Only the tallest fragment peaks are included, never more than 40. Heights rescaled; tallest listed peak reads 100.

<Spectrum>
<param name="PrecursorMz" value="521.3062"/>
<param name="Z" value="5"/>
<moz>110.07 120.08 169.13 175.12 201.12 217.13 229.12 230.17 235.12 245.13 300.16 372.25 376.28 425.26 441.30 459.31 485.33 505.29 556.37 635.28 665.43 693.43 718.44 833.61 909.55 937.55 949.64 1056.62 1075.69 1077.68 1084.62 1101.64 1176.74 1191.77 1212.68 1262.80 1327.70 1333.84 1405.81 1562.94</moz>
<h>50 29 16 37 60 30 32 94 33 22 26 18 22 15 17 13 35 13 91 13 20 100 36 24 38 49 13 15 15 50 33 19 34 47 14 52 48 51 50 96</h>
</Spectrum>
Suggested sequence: (tmt)-AALAHPFFQDVTK(tmt)PVPHLR, confident, 99%
Modifications: a TMT 6/10/11-plex tag on the N-terminus and a TMT 6/10/11-plex tag on K13
Elemental formula: C117[13C]8H194N30[15N]2O28
Mass error: -0.1 ppm
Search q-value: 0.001
Source protein: Cyclin-dependent kinase 2 (CDK2, P24941)
Location: 279-297
Organism: Homo sapiens
Interpreted peaks:
- immonium H, 110.07
- immonium F, 120.08
- y1, 175.12
- int(VT), 201.12
- int(PF-CO), 217.13
- intact tag, 230.17
- int(HP), 235.12
- int(PF), 245.13
- b2, 372.25
- y3, 425.26
- int(TK(tmt)-H2O), 441.30
- int(TK(tmt)), 459.31
- b3, 485.33
- y4-NH3, 505.29
- b4, 556.37
- int(PFFQD), 635.28
- a5, 665.43
- b5, 693.43
- y6, 718.44
- a7, 909.55
- b7, 937.55
- a8, 1056.62
- y7, 1075.69
- b8, 1084.62
- y8, 1176.74
- b9, 1212.68
- b10, 1327.70

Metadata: The specimen is from Homo sapiens. Conditions of this sample: strain: iPSC line with NKX2-1 GFP and SFTPC tdTomato reporters; material: iPSC-derived alveolar epithelial type 2 cells; genotype: doxycycline-inducible KRAS G12D in AAVS1; extract: whole proteome; tmt mix: doxycycline vs vehicle. The proteins were cleaved with trypsin. Recorded on Q Exactive HF-X. Peaks come from MaxQuant's processed lists, in which most multiply charged fragments are given as 1+.